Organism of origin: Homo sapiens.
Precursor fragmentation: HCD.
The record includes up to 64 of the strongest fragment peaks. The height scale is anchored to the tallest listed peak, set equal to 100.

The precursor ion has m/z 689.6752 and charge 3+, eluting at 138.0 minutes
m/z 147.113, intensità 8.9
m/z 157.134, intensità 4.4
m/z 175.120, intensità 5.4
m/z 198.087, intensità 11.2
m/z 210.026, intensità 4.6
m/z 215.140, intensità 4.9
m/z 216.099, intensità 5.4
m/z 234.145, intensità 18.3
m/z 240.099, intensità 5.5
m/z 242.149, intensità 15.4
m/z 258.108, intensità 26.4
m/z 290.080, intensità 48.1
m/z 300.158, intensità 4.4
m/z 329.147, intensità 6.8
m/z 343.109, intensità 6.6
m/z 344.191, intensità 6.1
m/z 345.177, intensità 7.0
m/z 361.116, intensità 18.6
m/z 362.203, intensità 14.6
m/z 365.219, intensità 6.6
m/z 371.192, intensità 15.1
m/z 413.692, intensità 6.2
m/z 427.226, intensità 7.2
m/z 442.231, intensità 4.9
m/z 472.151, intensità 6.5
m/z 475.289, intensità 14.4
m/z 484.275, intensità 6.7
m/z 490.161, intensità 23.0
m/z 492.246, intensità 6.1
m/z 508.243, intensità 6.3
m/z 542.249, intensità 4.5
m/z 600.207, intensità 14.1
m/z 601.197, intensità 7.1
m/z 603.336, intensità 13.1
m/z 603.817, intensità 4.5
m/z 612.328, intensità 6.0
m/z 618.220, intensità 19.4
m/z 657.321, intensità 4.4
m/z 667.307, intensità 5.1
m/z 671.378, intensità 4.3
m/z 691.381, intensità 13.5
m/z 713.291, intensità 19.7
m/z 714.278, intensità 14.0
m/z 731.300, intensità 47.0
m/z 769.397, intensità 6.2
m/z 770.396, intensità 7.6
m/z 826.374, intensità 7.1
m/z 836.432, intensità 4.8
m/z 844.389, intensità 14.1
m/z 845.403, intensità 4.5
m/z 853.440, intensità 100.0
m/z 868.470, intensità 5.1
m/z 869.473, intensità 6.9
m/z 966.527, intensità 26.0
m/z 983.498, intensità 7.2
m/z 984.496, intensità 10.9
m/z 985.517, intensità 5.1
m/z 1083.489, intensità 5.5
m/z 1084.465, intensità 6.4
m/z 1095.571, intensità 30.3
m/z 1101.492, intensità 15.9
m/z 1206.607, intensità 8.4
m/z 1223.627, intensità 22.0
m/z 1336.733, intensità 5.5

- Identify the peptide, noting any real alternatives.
  [Carbamyl]-N[Deamidated]MAEQIIQEIYSQIQSK [99%]

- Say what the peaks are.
  147.113: y_1+, 198.087: internal-SQ-H2O, 216.099: internal-SQ, 234.145: y_2+, 240.099: internal-EQ-H2O, 242.149: internal-QI, 258.108: internal-EQ, 290.080: b_2+, 329.147: internal-AEQ, 343.109: b_3-H2O+, 344.191: y_3-H2O+, 345.177: y_3-NH3+, 361.116: b_3+, 362.203: y_3+, 371.192: internal-EQI, 427.226: y_7++, 442.231: internal-AEQI, 472.151: b_4-H2O+, 475.289: y_4+, 484.275: internal-EQII, 490.161: b_4+, 492.246: internal-IYSQ, 600.207: b_5-H2O+, 601.197: b_5-NH3+, 618.220: b_5+, 713.291: b_6-H2O+, 714.278: b_6-NH3+, 731.300: b_6+, 826.374: b_7-H2O+, 844.389: b_7+, 853.440: y_7+, 966.527: y_8+, 1083.489: b_9-H2O+, 1084.465: b_9-NH3+, 1095.571: y_9+, 1101.492: b_9+, 1206.607: y_10-NH3+, 1223.627: y_10+

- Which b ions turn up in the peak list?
  b2, b3, b4, b5, b6, b7 and b9.

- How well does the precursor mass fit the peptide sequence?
  Error in ppm: +2.3 (calculated m/z 689.6736).